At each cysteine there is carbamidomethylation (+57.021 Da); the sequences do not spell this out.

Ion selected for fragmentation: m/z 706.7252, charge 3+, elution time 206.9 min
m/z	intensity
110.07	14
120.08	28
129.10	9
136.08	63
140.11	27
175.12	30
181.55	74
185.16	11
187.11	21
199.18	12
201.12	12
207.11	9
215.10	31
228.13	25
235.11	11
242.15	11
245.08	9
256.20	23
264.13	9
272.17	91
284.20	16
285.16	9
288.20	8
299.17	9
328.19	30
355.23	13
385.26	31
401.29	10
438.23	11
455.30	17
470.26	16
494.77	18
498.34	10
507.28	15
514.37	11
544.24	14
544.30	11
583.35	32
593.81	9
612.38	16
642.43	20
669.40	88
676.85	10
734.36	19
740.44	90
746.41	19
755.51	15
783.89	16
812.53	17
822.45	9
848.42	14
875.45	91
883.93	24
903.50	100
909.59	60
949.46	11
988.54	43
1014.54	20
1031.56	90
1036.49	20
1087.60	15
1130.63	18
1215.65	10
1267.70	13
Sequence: K(prop)VADLYELVQYAGNIIPR, outside chance, 35%; else (prop)-KVADLYELVQYAGNIIPR, outside chance, 20%
Peak identities, assuming the first: 175.12 [y1] | 272.17 [y2] | 385.26 [y3] | 498.34 [y4] | 612.38 [y5] | 669.40 [y6] | 740.44 [y7] | 903.50 [y8] | 1031.56 [y9] | 1130.63 [y10] | 284.20 [b2] | 355.23 [b3] | 470.26 [b4] | 583.35 [b5] | 746.41 [b6] | 875.45 [b7] | 438.23 [b7²⁺] | 988.54 [b8] | 494.77 [b8²⁺] | 1087.60 [b9] | 544.30 [b9²⁺] | 1215.65 [b10] | 1014.54 [y9-NH3] | 256.20 [a2] | 207.11 [int YA-CO] | 228.13 [int VQ] | 235.11 [int YA] | 285.16 [int GNI] | 136.08 [immonium Y]

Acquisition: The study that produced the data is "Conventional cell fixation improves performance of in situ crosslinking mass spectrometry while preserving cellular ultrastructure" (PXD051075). Species listed for the study: Escherichia coli and Homo sapiens. Recorded for this sample: strain: A549; material: cells; treatment: no fixation; dose: 1 mM labeling reagent; time: 30 min labeling; medium: Ham's F-12K with 10% FBS. Proteins were digested with trypsin. Fragmentation: HCD; instrument: Orbitrap Eclipse.